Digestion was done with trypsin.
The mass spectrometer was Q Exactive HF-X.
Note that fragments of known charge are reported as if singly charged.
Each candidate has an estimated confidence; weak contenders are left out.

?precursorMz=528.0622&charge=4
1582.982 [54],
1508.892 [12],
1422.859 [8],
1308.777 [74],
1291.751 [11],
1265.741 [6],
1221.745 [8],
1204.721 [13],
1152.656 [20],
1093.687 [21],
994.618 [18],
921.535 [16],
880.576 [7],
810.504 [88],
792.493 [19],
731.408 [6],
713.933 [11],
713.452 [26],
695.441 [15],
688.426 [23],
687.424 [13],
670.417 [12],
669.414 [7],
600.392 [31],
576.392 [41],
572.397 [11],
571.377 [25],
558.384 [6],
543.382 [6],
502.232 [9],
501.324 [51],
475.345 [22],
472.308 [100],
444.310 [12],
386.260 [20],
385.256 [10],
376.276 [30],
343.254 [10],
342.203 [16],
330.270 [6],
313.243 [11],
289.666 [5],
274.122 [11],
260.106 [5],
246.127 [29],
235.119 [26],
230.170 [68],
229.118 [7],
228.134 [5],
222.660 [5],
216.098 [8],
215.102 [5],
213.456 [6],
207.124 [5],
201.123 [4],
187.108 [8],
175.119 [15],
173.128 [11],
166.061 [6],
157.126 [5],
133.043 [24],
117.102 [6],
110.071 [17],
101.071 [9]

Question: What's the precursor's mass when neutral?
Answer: It comes to 2108.220 Da, via (m/z − 1.00728) × 4.

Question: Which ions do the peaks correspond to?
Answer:
- 472.308: b2
- 810.504: y5
- 230.170: whole tag
- 576.392: y3
- 376.276: y1
- 713.452: y4
- 571.377: b3
- 133.043: imm. C(cam)
- 475.345: y2
- 1152.656: y8
- 792.493: y5-H2O
- 110.071: imm. H
- 342.203: int. LLD
- 921.535: y6-NH3
- 695.441: y4-H2O
- 444.310: a2
- 502.232: int. C(+57.02)LLD
- 101.071: imm. Q
- 1265.741: y9
- 543.382: a3
- 731.408: b4
- 558.384: y3-H2O

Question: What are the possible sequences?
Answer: NK(+229.16)VC(+57.02)LLDVQPHTVK(+229.16)
Reliability: very strong

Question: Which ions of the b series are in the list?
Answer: b2, b3 and b4.